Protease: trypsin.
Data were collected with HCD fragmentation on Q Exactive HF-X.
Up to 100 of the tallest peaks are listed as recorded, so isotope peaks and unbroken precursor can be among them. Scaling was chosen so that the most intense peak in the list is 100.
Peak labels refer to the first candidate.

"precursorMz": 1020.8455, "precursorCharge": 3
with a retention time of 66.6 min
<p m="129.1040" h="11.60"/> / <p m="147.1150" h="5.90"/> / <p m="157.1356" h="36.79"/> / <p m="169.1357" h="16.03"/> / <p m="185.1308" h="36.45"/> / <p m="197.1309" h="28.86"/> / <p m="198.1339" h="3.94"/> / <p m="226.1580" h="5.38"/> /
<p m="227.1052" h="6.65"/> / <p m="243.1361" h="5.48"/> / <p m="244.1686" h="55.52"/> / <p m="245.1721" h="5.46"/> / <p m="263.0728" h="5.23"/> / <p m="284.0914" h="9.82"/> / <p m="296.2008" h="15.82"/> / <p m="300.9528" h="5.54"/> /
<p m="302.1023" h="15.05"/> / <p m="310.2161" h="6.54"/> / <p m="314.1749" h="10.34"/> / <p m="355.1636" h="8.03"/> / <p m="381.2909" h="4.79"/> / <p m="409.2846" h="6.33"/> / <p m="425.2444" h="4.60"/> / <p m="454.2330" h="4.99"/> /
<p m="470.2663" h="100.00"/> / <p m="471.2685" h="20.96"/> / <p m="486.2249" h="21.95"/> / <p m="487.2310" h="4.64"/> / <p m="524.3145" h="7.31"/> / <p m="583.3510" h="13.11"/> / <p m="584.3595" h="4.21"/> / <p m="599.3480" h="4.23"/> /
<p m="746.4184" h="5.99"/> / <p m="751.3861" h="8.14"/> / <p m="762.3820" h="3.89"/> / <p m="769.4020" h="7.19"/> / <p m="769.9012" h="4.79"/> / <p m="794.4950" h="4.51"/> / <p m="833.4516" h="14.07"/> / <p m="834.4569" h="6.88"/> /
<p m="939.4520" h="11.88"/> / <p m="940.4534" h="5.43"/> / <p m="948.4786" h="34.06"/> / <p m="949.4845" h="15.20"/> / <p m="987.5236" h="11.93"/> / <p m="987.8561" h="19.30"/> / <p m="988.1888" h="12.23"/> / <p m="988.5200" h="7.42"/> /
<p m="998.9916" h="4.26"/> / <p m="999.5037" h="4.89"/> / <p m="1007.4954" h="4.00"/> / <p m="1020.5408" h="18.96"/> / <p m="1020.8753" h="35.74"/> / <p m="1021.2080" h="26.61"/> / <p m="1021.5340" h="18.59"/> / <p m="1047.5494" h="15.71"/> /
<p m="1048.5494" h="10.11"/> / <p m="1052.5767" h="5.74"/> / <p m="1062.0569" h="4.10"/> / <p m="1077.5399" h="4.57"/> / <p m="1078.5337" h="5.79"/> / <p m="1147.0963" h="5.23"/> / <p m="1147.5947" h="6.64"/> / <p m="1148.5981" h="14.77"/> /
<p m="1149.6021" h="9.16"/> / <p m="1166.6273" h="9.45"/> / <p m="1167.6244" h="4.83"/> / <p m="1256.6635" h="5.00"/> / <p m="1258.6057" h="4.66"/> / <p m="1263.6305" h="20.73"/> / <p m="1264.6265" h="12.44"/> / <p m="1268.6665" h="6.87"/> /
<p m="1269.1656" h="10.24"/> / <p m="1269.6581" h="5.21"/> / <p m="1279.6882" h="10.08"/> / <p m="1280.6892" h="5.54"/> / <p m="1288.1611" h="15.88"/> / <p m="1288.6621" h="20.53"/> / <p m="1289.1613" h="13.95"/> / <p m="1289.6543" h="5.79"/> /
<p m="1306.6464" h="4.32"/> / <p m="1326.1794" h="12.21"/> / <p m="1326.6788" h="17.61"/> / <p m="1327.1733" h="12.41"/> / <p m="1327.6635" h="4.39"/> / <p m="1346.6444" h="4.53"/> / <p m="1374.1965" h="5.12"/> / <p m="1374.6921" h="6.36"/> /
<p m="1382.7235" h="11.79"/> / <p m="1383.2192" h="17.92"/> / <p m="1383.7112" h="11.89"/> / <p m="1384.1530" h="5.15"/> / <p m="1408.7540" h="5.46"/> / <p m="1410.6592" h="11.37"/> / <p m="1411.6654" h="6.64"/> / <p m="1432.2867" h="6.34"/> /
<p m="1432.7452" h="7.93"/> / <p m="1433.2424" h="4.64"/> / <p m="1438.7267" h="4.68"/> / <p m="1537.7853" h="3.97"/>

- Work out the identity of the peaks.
  147.1150 y1, 244.1686 y2, 470.2663 y4, 583.3510 y5, 746.4184 y6, 833.4516 y7, 948.4786 y8, 1047.5494 y9, 1148.5981 y10, 1263.6305 y11, 1410.6592 y12, 762.3820 y13^2, 1288.1611 y22^2, 1374.1965 y24^2, 1438.7267 y25^2, 185.1308 b2, 314.1749 b3, 486.2249 b5, 939.4520 b9, 1166.6273 b11, 1279.6882 b12, 1408.7540 b13, 1537.7853 b14, 769.4020 b14^2, 1007.4954 b18^2, 129.1040 y1-H2O, 226.1580 y2-H2O, 157.1356 a2, 227.1052 PE internal, 243.1361 LE internal, 263.0728 M[Oxidation]D internal, 284.0914 EGD-H2O internal, 302.1023 EGD internal, 355.1636 PEQ internal, 454.2330 PEQV internal, 245.1721 y2+i, 471.2685 y4+i, 487.2310 b5+i, 584.3595 y5+i, 769.9012 b14^2+i, 834.4569 y7+i, 940.4534 b9+i, 949.4845 y8+i, 1048.5494 y9+i, 1149.6021 y10+i, 1167.6244 b11+i, 1264.6265 y11+i, 1280.6892 b12+i, 1288.6621 y22^2+i, 1289.1613 y22^2+2i, 1289.6543 y22^2+3i, 1374.6921 y24^2+i, 1411.6654 y12+i

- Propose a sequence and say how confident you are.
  {"ALEGDPEQVKVIEELM[Oxidation]DTVDSYIPEPK": 0.90}
Probable second peptide in the scan: VPVIDGSVTELTATLEKEVTVDEVNAAMK [z=3] - 197.1309 b2, 296.2008 b3, 409.2846 b4, 524.3145 b5, 1077.5399 y10